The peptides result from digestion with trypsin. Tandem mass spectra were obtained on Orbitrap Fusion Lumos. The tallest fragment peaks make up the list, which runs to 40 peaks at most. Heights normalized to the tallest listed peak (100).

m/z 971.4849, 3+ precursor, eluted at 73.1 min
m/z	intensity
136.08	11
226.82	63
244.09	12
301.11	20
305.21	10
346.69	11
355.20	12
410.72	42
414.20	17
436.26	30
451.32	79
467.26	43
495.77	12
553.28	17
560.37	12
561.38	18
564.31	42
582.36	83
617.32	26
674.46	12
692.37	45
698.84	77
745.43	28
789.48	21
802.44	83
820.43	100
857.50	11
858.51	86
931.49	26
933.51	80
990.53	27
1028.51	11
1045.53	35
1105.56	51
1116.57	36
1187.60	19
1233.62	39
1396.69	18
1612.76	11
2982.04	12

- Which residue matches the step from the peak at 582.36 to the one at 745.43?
  The gap equals 163.07 and corresponds to tyrosine (Y), which has a residue mass of 163.06.

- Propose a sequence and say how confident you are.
  [TMTpro]-MQQQLGDQYSELAANEGYMK[TMTpro] (very strong, 99%)

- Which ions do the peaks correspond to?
  136.08 imm(Y)
244.09 int. DQ
301.11 int. GDQ
305.21 tag ion
414.20 int. QLGD
436.26 b1
451.32 y1
564.31 b2
582.36 y2
692.37 b3
745.43 y3
802.44 y4
820.43 b4
931.49 y5
933.51 b5
990.53 b6
1028.51 y6-NH3
1045.53 y6
1105.56 b7
1116.57 y7
1187.60 y8
1233.62 b8
1396.69 b9
1612.76 b11

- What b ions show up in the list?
  b1, b2, b3, b4, b5, b6, b7, b8, b9 and b11.